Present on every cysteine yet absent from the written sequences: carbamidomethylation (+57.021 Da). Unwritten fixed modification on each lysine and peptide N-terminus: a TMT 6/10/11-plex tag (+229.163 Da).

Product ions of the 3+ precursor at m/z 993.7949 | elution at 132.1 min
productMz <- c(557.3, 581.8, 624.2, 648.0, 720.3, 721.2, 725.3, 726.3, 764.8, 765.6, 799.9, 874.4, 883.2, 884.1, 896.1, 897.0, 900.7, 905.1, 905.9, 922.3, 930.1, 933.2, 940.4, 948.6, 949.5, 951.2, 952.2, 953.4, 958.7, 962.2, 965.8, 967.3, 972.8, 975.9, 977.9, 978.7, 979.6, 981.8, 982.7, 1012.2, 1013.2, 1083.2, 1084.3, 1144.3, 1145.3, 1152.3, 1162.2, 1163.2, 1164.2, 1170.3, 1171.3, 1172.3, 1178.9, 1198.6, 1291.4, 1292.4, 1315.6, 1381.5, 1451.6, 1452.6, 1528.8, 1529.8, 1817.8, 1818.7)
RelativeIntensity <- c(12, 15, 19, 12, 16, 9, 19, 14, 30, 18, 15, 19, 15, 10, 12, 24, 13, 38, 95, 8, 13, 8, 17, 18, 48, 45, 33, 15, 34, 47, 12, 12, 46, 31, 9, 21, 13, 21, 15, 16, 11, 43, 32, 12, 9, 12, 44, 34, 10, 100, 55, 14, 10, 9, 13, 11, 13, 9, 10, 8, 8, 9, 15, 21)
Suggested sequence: DLVYYEASPNFCEPNPETGSFGTR
Posterior probability: 99%
Not ruled out: none
Modifications: only the fixed ones; Error: +1.1 ppm; Explained intensity: 50%; Cleavages seen: 12 of 23; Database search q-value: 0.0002; Observed mass: 2978.363 Da
Fragment annotation: y6 = 624.2, y7 = 725.3, y9 = 951.2, y11 = 1162.2, y11++ = 581.8, y12 = 1291.4, y14++ = 799.9, y16++ = 905.1, b4 = 720.3, b5 = 883.2, b6 = 1012.2, b7 = 1083.2, b8 = 1170.3, b10 = 1381.5, b11++ = 764.8, b13 = 1817.8, y9-H2O = 933.2, y11-H2O = 1144.3, b8-H2O = 1152.3, y17++ or b14-H2O++ = 948.6, b4 isotope = 721.2, b5 isotope = 884.1, y9 isotope = 952.2, b6 isotope = 1013.2, b7 isotope = 1084.3, y11-H2O isotope = 1145.3, y11 isotope = 1163.2, b8 isotope = 1171.3, y12 isotope = 1292.4

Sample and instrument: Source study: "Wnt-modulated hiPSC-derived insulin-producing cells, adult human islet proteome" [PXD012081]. Origin (species): Homo sapiens. Sample details: run type: fraction series; material: hiPSC-derived pancreatic endocrine cells and adult pancreatic islets (mixed in TMT pool); extract: basic pH reversed-phase peptide fraction. The digestion used trypsin. Which instrument and fragmentation? Orbitrap Fusion and CID. Low-resolution MS/MS; allow 0.5 m/z on fragment masses.